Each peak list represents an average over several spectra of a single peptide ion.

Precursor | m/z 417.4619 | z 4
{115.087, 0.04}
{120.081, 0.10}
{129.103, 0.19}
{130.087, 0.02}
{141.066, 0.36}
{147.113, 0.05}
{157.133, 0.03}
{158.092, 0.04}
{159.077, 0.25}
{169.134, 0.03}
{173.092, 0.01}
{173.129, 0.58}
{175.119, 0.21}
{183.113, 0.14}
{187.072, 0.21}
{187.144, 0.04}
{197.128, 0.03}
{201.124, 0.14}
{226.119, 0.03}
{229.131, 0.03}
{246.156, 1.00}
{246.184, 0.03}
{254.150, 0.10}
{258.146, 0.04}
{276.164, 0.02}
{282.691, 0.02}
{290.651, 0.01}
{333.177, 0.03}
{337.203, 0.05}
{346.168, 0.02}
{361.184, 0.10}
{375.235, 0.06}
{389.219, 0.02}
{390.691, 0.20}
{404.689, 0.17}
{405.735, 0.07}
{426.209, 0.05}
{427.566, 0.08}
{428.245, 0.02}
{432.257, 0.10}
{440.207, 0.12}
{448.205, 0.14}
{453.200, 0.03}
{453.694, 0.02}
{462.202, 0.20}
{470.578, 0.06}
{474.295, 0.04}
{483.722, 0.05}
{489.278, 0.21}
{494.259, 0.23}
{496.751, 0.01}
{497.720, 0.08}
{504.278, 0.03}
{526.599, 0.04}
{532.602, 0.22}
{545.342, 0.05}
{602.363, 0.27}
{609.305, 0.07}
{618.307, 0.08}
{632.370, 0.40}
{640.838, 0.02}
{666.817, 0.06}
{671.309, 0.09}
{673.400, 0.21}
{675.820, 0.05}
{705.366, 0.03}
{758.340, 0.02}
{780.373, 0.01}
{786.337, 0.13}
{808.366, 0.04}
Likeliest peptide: ADAEQRGEHALKDAR [high, 99%]
PTMs: none | Elemental formula: C67H111N25O25 | Calculated mass: 1665.8183 Da | Species: Homo sapiens
Fragment annotation:
| m/z | ion |
|---|---|
| 246.16 | y2 |
| 602.36 | y5 |
| 159.08 | a2 |
| 494.26 | y13(3+) |
| 532.60 | y14(3+) |
| 175.12 | y1 |
| 489.28 | y4 |
| 673.40 | y6 |
| 187.07 | b2 |
| 361.18 | y3 |
| 671.31 | b6 |
| 427.57 | y11(3+) |
| 497.72 | b9(2+) |
| 405.74 | y7(2+) |
| 470.58 | y12(3+) |
| 337.20 | y6(2+) |
| 158.09 | y1-NH3 |
| 229.13 | y2-NH3 |
| 705.37 | y12(2+) |
| 428.25 | int(ALKD) |

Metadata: The sample was taken from Homo sapiens. MS/MS fragmentation: HCD.